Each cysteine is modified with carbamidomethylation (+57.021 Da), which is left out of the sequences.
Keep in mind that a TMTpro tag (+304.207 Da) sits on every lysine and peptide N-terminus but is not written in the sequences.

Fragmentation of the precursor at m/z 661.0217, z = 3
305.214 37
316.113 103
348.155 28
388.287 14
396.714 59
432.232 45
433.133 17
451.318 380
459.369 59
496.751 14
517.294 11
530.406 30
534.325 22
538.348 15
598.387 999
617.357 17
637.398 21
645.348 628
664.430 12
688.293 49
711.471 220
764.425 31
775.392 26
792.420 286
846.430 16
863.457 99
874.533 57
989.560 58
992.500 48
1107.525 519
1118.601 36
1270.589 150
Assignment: DPQFAEDYIFK (0.99)
Mods: only the fixed ones; Monoisotopic mass: 1980.0490 Da; Precursor mass error: -2.9 ppm; Backbone bonds with an ion: 9 of 10; Stretches of unproven order: D1-P2
Fragment ions: 451.32 = y1, 598.39 = y2, 711.47 = y3, 874.53 = y4, 989.56 = y5, 1118.60 = y6, 517.29 = b2, 645.35 = b3, 792.42 = b4, 863.46 = b5, 992.50 = b6, 1107.53 = b7, 1270.59 = b8, 775.39 = b4-NH3, 846.43 = b5-NH3, 617.36 = a3, 764.43 = a4, 316.11 = internal-AED, 348.16 = internal-FAE, 688.29 = internal-PQFAED, 305.21 = intact tag

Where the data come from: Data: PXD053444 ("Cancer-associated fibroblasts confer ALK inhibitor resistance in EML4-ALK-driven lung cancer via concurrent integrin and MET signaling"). The sample was sourced from Homo sapiens. The study asks how cancer-associated fibroblasts make EML4-ALK-driven non-small cell lung cancer cells resistant to ALK kinase inhibitors. Cell-type-specific labelling with amino acid precursors (CTAP) was combined with TMTpro 16-plex expression proteomics to compare cancer cells in monoculture and in coculture with fibroblasts, treated with vehicle (DMSO) or an ALK inhibitor, with 4 replicates each. All runs here are high-pH fractions of one multiplexed pool. Sample details: run type: fraction series; extract: whole proteome (no phospho-enrichment); tmt channels: vehicle (DMSO) or ALK inhibitor (AL1), monoculture or coculture with fibroblasts, 4 replicates each; fraction: 12. The sample was digested using trypsin. Which instrument? Q Exactive.